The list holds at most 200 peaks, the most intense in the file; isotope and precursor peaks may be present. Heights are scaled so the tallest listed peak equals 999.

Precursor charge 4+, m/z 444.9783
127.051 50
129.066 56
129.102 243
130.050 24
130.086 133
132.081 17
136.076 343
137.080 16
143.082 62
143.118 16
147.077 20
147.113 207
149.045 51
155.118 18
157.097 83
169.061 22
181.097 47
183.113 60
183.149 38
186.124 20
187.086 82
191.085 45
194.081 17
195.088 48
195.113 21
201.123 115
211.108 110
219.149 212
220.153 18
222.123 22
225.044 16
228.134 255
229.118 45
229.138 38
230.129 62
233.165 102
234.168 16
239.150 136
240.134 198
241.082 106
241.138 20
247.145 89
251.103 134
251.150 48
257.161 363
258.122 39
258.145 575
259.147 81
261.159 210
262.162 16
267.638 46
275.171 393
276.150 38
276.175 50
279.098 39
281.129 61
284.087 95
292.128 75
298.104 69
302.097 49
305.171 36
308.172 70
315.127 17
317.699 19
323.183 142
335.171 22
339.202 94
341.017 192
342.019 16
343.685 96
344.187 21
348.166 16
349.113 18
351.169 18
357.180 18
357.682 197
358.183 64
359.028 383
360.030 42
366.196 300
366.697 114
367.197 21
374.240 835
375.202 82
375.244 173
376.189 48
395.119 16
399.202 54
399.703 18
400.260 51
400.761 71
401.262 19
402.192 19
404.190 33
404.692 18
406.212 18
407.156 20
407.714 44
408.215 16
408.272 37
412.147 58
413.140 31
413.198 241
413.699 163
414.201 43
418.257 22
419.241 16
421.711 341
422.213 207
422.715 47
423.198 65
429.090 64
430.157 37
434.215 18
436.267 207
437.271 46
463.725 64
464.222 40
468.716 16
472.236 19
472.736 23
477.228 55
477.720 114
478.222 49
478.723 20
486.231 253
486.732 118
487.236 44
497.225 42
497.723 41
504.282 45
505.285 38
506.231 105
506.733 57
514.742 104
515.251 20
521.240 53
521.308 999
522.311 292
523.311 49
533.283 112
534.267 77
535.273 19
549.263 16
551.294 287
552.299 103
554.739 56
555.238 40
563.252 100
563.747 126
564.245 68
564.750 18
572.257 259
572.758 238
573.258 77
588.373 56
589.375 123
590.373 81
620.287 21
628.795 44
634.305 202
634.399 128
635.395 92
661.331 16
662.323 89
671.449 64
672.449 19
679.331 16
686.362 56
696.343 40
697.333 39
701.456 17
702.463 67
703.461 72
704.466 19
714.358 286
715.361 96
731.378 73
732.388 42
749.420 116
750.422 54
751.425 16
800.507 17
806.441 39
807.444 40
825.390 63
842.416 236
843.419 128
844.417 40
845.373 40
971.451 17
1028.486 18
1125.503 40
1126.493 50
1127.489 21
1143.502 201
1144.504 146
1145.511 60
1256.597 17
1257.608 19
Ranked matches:
1) KGHLDYQEGDLFVQK, probability 99%
Mods: none
Calculated mass: 1775.8842 Da
Intensity explained: 71%
Cleavages seen: 13 of 14
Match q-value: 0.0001
Measured neutral mass: 1775.884 Da
Order taken from the database: K1-G2
Fragment matches: y1-H2O at 129.102; y1-NH3 at 130.086; immonium Y at 136.076; immonium Y isotope at 137.080; y1 at 147.113; b2 at 186.124; int. GH at 195.088; int. LD-CO at 201.123; int. FV-CO at 219.149; int. FV-CO isotope at 220.153; int. VQ at 228.134; int. LD at 229.118; int. VQ isotope at 229.138; int. FV at 247.145; int. DY-CO at 251.103; int. HL at 251.150; y2-H2O at 257.161; y2-NH3 at 258.145; y2-NH3 isotope at 259.147; y4++ at 261.159; b5-NH3++ at 267.638; y2 at 275.171; b5++ at 276.150; y2 isotope at 276.175; int. DY at 279.098; int. EGD-H2O at 284.087; int. YQ at 292.128; int. EGD at 302.097; b3-H2O at 305.171; int. GHL at 308.172; int. QEG at 315.127; y5++ at 317.699; b3 at 323.183; b6++ at 357.682; b6++ isotope at 358.183; y3 at 374.240; int. FVQ at 375.202; y3 isotope at 375.244; int. DLF at 376.189; int. DYQ at 407.156; a4 at 408.272; b7-NH3++ at 413.198; b7-NH3++ isotope at 413.699; b7-NH3++ 2nd isotope at 414.201; b4-H2O at 418.257; b4-NH3 at 419.241; b7++ at 421.711; b7++ isotope at 422.213; b7++ 2nd isotope at 422.715; int. GHLD at 423.198; int. QEGD at 430.157; b4 at 436.267; b4 isotope at 437.271; b8-H2O++ at 477.228; b8-NH3++ at 477.720; b8-NH3++ isotope at 478.222; b8-NH3++ 2nd isotope at 478.723; b8++ at 486.231; b8++ isotope at 486.732; b8++ 2nd isotope at 487.236; y4-NH3 at 504.282; b9-NH3++ at 506.231; b9-NH3++ isotope at 506.733; b9++ at 514.742; y4 at 521.308; y4 isotope at 522.311; y4 2nd isotope at 523.311; b5-H2O at 533.283; b5-NH3 at 534.267; b5-NH3 isotope at 535.273; b5 at 551.294; b5 isotope at 552.299; b10-H2O++ at 563.252; b10-NH3++ at 563.747; b10-NH3++ isotope at 564.245; b10-NH3++ 2nd isotope at 564.750; b10++ at 572.257; b10++ isotope at 572.758; b10++ 2nd isotope at 573.258; b11-NH3++ at 620.287; b11++ at 628.795; y5 at 634.399; a6 at 686.362; b6-H2O at 696.343; b6-NH3 at 697.333; b6 at 714.358; b6 isotope at 715.361; y6 at 749.420; y6 isotope at 750.422; y6 2nd isotope at 751.425; y7 at 806.441; y7 isotope at 807.444; b7-NH3 at 825.390; b7 at 842.416; b7 isotope at 843.419; b7 2nd isotope at 844.417; b8 at 971.451; b9 at 1028.486; b10-H2O at 1125.503; b10 at 1143.502; b10 isotope at 1144.504; b10 2nd isotope at 1145.511; b11 at 1256.597; b11 isotope at 1257.608

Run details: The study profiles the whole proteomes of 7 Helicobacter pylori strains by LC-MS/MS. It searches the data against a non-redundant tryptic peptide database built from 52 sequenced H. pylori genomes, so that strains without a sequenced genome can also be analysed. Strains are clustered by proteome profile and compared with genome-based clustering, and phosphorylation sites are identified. Conditions of this sample: organism: Helicobacter pylori. Proteolysis: trypsin.